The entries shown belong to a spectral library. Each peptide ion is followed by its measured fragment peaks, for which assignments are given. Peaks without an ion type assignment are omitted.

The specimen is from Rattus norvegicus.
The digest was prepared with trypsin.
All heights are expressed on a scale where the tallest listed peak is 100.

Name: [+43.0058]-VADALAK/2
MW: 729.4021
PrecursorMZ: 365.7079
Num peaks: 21
115.087 100 a1
129.102 19 y1-H2O
130.086 11 y1-NH3
143.081 25 b1
147.112 20 y1
157.133 5 int(AL-CO)
159.076 5 int(AD-CO)
185.128 6 int(AL)
187.071 18 int(AD)
200.139 7 y2-H2O
201.123 3 y2-NH3
218.149 37 y2
256.165 2 int(ALA)
258.108 42 int(ADA)
300.154 11 int(DAL)
329.144 6 b3
331.233 9 y3
371.192 12 int(ADAL)
402.270 14 y4
517.297 13 y5
588.333 23 y6
Estimated confidence: fairly confident

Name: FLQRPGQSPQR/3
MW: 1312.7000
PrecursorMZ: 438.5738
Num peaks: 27
101.071 4 imm Q
112.087 4 imm R-NH3
120.081 100 imm F
127.086 2 int(PG-CO)
155.081 2 int(PG)
158.092 3 y1-NH3
175.118 17 y1
188.103 4 int(QS-CO)
198.087 2 int(QS-H2O)
216.097 3 int(QS)
226.118 5 int(PQ)
233.164 16 a2
285.166 5 y2-H2O
383.203 4 y3-NH3
385.199 2 y7^2+
398.250 2 int(LQR)
400.229 4 y3
463.250 4 y8^2+
487.261 4 y4
518.274 4 y9-H2O^2+
518.769 7 y9-NH3^2+
527.280 19 y9^2+
583.821 16 y10^2+
654.329 2 y6-H2O
672.341 2 y6
752.369 2 y7-NH3
769.392 16 y7
Estimated confidence: confident